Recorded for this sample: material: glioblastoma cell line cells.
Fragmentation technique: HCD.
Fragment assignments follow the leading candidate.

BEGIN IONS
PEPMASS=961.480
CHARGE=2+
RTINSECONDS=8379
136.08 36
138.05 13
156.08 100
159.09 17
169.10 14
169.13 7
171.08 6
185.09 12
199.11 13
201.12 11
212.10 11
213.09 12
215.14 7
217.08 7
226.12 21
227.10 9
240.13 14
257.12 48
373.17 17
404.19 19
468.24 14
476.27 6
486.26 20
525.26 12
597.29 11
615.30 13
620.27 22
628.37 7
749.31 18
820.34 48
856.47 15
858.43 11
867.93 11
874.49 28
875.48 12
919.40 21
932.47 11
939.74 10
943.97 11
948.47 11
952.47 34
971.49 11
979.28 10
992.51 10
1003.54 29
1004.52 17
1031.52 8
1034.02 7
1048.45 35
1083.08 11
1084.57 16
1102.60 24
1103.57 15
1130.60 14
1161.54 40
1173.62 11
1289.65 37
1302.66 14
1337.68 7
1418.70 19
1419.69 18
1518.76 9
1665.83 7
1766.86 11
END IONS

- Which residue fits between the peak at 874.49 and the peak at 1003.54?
  Gap of 129.05 observed, consistent with residue mass 129.04 for glutamate (E).

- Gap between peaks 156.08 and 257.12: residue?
  The spacing comes out at 101.04. That corresponds to threonine (T), residue mass 101.05.

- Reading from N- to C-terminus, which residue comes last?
  It is histidine (H).

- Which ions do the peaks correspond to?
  [(156.08, "y1"), (171.08, "b2-18"), (215.14, "int TL"), (217.08, "int ES"), (257.12, "y2"), (373.17, "b4-18"), (404.19, "y3"), (486.26, "b5-18"), (615.30, "b6-18"), (620.27, "y5"), (749.31, "y6"), (820.34, "y7"), (856.47, "b8-18"), (858.43, "y15-18^2"), (874.49, "b8"), (919.40, "y8"), (952.47, "prec-18^2"), (1003.54, "b9"), (1048.45, "y9"), (1084.57, "b10-18"), (1102.60, "b10"), (1161.54, "y10"), (1173.62, "b11"), (1289.65, "y11"), (1302.66, "b12"), (1418.70, "y12"), (1518.76, "b14"), (1665.83, "b15"), (1766.86, "b16")]

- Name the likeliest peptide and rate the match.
  TSTTLEKLEVAESEFTH (confidence 99%)

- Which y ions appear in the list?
  y1, y2, y3, y5, y6, y7, y8, y9, y10, y11 and y12.

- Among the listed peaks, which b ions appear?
  b8, b9, b10, b11, b12, b14, b15 and b16.

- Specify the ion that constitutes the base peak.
  m/z 156.08: y1, the last residue (H), charge 1+.